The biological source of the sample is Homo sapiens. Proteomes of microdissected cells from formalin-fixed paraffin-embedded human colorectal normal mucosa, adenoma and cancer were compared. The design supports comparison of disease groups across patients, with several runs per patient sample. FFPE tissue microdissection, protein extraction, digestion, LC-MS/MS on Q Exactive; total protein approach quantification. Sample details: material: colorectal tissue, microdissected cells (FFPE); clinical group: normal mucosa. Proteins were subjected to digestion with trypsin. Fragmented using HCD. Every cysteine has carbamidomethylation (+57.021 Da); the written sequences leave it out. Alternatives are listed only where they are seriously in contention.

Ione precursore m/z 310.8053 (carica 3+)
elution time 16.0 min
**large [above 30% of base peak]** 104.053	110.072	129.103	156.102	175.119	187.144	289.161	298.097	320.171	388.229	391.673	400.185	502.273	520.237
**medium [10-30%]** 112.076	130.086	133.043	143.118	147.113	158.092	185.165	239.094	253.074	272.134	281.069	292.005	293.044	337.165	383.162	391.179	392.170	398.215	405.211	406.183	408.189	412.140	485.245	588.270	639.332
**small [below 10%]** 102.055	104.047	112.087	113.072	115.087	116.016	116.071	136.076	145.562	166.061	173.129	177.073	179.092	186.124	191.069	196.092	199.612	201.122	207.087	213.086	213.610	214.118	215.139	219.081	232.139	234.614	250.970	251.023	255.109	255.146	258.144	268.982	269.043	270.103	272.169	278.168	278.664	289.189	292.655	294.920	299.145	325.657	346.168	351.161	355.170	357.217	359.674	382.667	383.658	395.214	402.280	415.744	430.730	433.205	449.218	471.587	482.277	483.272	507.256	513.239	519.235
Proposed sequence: MCHNVNR
Assignment confidence: 0.99
Modifications: only the fixed ones; Molecular formula: C35H59N15O11S2; Calculated monoisotopic mass: 929.3960 Da; Precursor error: -2.1 ppm; Matched intensity: 48%; Order not shown by the fragments: none
Identified fragments: imm(M) 104.053, imm(H) 110.072, imm(R-NH3) 112.087, imm(C(cam)) 133.043, y1-NH3+ 158.092, y1+ 175.119, NV-CO internal 186.124, NV internal 214.118, CH-CO internal 270.103, y2-NH3+ 272.134, y2+ 289.161, CH internal 298.097, y5++ 320.171, y3+ 388.229, y6-NH3++ 391.673, y6++ 400.185, CHN internal 412.140, y4-NH3+ 485.245, y4+ 502.273, y5+ 639.332